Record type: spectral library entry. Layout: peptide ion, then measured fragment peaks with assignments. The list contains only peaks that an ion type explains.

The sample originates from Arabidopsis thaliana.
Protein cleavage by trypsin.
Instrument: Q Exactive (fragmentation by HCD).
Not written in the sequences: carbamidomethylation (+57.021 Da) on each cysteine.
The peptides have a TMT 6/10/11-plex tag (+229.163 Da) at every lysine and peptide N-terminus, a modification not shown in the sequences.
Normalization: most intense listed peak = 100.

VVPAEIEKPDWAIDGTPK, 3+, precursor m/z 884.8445
230.1697;92 = intact tag
301.2430;26 = a1
329.2373;85 = b1
400.3096;14 = a2
428.3058;100 = b2
473.3273;99 = y2
631.3986;65 = y4
662.9151;37 = b8^2+
725.4443;15 = b5
746.4216;31 = y5
768.9542;87 = b10^2+
859.5032;20 = y6
861.9891;13 = b11^2+
879.1712;24 = p-17^3+
897.5178;47 = b12^2+
930.5298;16 = y7
967.5667;18 = b7
1011.5734;25 = b14^2+
1113.1161;64 = y16^2+
1113.6151;98 = y16^2+ 13C
1116.6222;38 = y8
1162.6519;22 = y17^2+
1310.7048;14 = y10-18
1328.7124;36 = y10
Reliability: 0.99